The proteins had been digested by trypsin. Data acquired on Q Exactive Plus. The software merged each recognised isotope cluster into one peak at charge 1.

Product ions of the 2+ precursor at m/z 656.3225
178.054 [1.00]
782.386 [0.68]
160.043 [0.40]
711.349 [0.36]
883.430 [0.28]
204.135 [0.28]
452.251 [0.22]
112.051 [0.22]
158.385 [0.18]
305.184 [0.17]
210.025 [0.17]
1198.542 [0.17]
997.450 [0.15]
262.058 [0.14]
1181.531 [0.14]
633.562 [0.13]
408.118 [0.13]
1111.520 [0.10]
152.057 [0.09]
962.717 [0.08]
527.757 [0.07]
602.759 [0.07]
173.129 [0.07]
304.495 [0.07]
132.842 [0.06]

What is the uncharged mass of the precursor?
From (m/z − 1.00728) × 2 we get 1310.630 Da.

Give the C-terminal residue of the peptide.
Lysine, i.e. K.

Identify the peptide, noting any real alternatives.
LSNNTAC(+57.02)VFTGK, probability 99%

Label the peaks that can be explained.
204.135 [y2], 305.184 [y3], 452.251 [y4], 711.349 [y6], 782.386 [y7], 883.430 [y8], 1111.520 [y10], 1198.542 [y11], 1181.531 [y11-NH3], 173.129 [a2]

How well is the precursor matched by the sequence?
The m/z should be 656.3217 in theory, so the error is +1.2 ppm.

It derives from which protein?
NADP-specific glutamate dehydrogenase (gdhA, P00370), residues 186 to 197.

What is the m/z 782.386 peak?
m/z 782.386 is labelled y7, which refers to the last 7 residues (ACVFTGK), charge 1+.

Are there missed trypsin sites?
Missed sites: 0.